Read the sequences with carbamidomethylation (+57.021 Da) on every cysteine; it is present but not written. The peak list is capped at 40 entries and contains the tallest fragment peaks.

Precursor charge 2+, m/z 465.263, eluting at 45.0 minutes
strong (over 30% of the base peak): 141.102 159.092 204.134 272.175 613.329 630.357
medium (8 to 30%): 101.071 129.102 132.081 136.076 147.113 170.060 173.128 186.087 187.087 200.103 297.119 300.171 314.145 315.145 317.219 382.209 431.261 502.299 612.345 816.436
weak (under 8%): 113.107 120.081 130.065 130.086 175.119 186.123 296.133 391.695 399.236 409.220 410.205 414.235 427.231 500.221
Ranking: {"IWQANIGK": "99%"}
Monoisotopic mass: 928.5131 Da; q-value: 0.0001; Source protein: 2-methylaconitate cis-trans isomerase PrpF (Rmet_1584, Q1LN09); Location: 136-143; Neutral mass: 928.511 Da
Peaks accounted for: 101.071 -> imm(Q), 129.102 -> y1-H2O, 130.086 -> y1-NH3, 147.113 -> y1, 159.092 -> imm(W), 186.087 -> int(AN), 186.123 -> y2-H2O, 200.103 -> int(QA), 204.134 -> y2, 272.175 -> a2, 300.171 -> b2, 314.145 -> int(QAN), 315.145 -> int(WQ), 317.219 -> y3, 414.235 -> y4-NH3, 427.231 -> int(QANI), 431.261 -> y4, 502.299 -> y5, 613.329 -> y6-NH3, 630.357 -> y6, 816.436 -> y7

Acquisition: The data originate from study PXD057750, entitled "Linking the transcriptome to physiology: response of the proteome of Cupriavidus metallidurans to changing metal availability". The sample was taken from Cupriavidus metallidurans CH34. The enzyme used for digestion was trypsin. The instrument was Orbitrap Exploris 480, and the fragmentation method was HCD.